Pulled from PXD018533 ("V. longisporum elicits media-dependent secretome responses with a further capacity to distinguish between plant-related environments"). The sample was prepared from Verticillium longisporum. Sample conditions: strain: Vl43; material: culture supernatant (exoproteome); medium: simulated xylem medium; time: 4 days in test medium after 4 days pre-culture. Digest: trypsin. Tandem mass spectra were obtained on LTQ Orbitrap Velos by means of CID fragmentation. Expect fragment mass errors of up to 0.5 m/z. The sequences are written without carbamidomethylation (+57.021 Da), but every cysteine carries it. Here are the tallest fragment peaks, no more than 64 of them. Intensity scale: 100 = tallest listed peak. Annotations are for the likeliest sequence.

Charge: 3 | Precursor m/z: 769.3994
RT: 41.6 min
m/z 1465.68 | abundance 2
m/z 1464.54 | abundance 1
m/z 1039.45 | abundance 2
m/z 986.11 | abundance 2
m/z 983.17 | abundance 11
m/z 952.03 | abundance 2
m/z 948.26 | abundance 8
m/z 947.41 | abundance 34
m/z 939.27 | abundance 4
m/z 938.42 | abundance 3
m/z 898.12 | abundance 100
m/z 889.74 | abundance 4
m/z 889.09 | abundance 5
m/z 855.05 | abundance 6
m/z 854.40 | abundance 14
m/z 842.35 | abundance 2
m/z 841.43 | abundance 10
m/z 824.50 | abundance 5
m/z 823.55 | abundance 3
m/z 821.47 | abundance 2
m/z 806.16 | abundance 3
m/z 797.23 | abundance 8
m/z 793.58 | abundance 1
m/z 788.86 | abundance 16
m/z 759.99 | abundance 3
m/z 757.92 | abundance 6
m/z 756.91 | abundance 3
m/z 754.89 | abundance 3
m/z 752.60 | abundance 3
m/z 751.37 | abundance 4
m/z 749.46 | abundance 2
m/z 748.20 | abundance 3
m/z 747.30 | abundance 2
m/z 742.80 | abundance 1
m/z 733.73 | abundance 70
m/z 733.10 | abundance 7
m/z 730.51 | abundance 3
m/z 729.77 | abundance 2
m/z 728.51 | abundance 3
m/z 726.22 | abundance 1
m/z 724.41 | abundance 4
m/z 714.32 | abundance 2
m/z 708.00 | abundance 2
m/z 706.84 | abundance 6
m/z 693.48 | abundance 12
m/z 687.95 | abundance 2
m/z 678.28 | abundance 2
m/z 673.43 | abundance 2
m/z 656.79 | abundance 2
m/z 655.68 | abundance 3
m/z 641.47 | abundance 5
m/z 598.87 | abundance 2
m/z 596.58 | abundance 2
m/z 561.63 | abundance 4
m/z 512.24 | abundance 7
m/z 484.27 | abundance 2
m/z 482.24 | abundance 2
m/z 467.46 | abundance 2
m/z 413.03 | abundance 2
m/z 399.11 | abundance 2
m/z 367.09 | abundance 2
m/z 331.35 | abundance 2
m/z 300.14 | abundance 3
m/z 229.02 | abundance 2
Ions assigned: 561.63 is y11^2, 641.47 is y12^2 +C, 733.73 is y14^2 +PS, 854.40 is y16^2 +NQ, 898.12 is y17^2 +S, 947.41 is y18^2 +V, 983.17 is y19^2 +A, 693.48 is y20^3 +L, 229.02 is b2 +LD, 512.24 is b5 +LAV, 841.43 is b8 +SNQ, 724.41 is y14-H2O^2, 889.09 is y17-H2O^2, 823.55 is b8-H2O, 824.50 is b8-NH3, 788.86 is y15-NH3^2 or y15-H2O^2, 842.35 is b8 isotope
Suggested sequence: LDLAVSNQPSCPHTLGAVDALK [99%]
PTMs: only the fixed ones
Calculated mass: 2305.1736 Da
Precursor mass error: +1.2 ppm
Explained intensity: 70%
Precursor neutral mass: 2305.176 Da
Order not shown by the fragments: L1-D2, N7-Q8, P9-S10, P12-K22